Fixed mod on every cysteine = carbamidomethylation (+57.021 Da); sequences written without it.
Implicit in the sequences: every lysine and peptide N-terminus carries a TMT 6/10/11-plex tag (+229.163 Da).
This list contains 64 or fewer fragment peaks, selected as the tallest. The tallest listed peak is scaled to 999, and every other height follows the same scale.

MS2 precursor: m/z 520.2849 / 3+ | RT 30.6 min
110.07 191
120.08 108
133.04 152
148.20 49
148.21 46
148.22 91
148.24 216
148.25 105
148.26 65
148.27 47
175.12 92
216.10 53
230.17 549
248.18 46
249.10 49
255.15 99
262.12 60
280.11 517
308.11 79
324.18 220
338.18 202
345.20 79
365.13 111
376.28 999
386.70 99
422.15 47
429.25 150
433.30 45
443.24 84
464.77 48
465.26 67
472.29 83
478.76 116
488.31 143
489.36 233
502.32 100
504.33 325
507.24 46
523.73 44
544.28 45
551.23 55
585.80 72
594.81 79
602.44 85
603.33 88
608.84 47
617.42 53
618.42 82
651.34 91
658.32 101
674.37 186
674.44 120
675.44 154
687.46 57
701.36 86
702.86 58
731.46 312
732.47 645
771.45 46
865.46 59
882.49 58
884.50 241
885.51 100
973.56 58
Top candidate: RCEPIAMTVPR (very high, 99%)
PTMs: only the fixed ones
Formula: C63[13C]4H116N19[15N]O18S2
Explained intensity: 26%
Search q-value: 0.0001
Source protein: Coronin (CORO1A, A0ABI7ZW73)
Protein's organism: Felis catus
Stretches of unproven order: R1-E3, V9-P10
Peak annotations:
imm. C(cam): 133.04
y1: 175.12
cleaved tag: 230.17
y2-NH3: 255.15
b3++: 338.18
b4++: 386.70
b5++: 443.24
y4: 472.29
b6++: 478.76
b7++: 544.28
b8-H2O++: 585.80
b8++: 594.81
y5: 603.33
b3-NH3: 658.32
y6: 674.37
y8: 884.50

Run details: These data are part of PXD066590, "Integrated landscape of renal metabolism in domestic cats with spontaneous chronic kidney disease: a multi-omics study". organism=Felis catus. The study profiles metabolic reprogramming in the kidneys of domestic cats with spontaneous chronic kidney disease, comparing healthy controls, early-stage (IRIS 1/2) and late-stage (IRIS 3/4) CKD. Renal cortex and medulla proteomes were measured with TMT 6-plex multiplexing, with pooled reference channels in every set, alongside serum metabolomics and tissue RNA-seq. Sample conditions: material: kidney medulla. Protein digestion was performed with trypsin. Instrument used: Orbitrap Fusion Lumos.